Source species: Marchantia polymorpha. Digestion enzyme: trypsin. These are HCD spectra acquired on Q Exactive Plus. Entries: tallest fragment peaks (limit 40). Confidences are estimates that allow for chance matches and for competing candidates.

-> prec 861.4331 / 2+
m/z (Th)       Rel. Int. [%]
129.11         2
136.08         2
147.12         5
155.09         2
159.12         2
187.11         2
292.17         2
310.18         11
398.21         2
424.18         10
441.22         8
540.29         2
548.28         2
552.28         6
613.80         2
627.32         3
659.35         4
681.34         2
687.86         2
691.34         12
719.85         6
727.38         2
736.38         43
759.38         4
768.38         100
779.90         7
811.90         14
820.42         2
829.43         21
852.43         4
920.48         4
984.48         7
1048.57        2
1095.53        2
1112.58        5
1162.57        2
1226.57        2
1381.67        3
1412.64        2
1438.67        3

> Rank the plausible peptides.
VSPGPGDKPM(ox)ISVMYK (99%)

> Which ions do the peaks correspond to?
| m/z | ion |
|---|---|
| 310.18 | y2 |
| 424.18 | y3-NH3 |
| 441.22 | y3 |
| 540.29 | y4 |
| 548.28 | b11^2 |
| 552.28 | internal PGPGDK |
| 627.32 | y5 |
| 659.35 | y12-CH4SO^2 |
| 687.86 | y13-CH4SO^2 |
| 691.34 | y12^2 |
| 719.85 | y13^2 |
| 736.38 | y14-CH4SO^2 |
| 759.38 | y14-H2O^2 |
| 768.38 | y14^2 |
| 779.90 | y15-CH4SO^2 |
| 811.90 | y15^2 |
| 829.43 | p-CH4SO^2 |
| 852.43 | p-H2O^2 |
| 920.48 | y8-CH4SO |
| 984.48 | y8 |
| 1095.53 | b11 |
| 1112.58 | y9 |
| 1381.67 | y12 |